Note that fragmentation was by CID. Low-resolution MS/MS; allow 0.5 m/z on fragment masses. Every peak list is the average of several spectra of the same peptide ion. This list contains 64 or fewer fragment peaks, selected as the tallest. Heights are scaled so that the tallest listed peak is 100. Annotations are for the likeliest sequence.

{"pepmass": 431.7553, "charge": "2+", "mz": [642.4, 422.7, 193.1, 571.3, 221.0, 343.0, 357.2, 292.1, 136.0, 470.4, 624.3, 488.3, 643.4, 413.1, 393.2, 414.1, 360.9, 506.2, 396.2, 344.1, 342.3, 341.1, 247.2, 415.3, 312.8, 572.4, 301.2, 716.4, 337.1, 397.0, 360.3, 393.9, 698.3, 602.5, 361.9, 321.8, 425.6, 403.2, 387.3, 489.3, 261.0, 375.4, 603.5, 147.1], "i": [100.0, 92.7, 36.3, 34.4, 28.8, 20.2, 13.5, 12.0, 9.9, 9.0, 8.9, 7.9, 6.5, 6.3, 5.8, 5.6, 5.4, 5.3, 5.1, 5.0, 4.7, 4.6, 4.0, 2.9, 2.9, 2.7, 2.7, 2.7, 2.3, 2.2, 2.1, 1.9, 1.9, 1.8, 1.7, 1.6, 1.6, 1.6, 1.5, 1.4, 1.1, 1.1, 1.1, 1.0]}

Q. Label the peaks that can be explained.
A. 136.0 immonium Y; 147.1 y(1); 193.1 a(2); 221.0 b(2); 292.1 b(3); 357.2 y(3); 393.2 b(4); 422.7 precursor-H2O 2+; 470.4 y(4); 488.3 b(5)-H2O; 489.3 b(5)-H2O iso1; 506.2 b(5); 571.3 y(5); 572.4 y(5) iso1; 624.3 y(6)-H2O; 642.4 y(6); 643.4 y(6) iso1; 716.4 b(7)

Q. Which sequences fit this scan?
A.
1. GYATIPLK (confident)

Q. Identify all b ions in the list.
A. b2, b3, b4, b5 and b7.

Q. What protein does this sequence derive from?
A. Fatty acid synthase subunit beta (fas1, Q9UUG0), residues 1986 to 1993.

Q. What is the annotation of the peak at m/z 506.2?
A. m/z 506.2 is due to b(5), that is, the first 5 residues (GYATI), charge 1+.